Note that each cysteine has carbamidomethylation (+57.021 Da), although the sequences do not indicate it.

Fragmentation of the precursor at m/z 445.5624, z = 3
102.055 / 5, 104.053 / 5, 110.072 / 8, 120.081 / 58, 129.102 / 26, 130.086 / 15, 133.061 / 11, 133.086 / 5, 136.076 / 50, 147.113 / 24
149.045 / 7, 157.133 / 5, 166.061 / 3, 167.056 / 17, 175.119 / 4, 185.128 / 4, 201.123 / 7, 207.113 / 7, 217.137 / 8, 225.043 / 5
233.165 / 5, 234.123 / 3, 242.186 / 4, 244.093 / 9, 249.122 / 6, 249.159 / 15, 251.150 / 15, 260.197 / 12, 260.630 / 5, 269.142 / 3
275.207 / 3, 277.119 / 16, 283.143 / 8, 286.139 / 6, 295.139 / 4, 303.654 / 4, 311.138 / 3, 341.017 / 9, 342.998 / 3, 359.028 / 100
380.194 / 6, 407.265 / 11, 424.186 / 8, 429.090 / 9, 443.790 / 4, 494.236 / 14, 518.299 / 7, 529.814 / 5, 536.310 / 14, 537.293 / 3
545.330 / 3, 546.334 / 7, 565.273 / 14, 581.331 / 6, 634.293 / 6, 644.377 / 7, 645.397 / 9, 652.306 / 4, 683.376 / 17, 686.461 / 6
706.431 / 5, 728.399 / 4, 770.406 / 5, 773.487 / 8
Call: LHENASFEFLK 0.99
Modified residues: none; Calculated mass: 1333.6667 Da; Backbone bonds with an ion: 9 of 10; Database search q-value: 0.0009; Order not fixed by the main ion series: L1-H2
What each peak is: 102.055 immonium E; 110.072 immonium H; 120.081 immonium F; 129.102 y1-H2O; 130.086 y1-NH3; 147.113 y1; 242.186 y2-H2O; 251.150 b2; 260.197 y2; 283.143 b5++; 380.194 b3; 407.265 y3; 424.186 internal-FEF; 494.236 b4; 518.299 y4-H2O; 536.310 y4; 565.273 b5; 634.293 b6-H2O; 652.306 b6; 683.376 y5; 770.406 y6

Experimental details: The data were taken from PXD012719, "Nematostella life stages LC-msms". The sample derives from Nematostella vectensis. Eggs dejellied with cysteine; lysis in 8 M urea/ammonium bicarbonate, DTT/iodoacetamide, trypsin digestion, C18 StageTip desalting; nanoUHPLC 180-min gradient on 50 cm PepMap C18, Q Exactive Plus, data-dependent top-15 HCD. Cleavage enzyme: trypsin. The spectra were recorded with HCD fragmentation.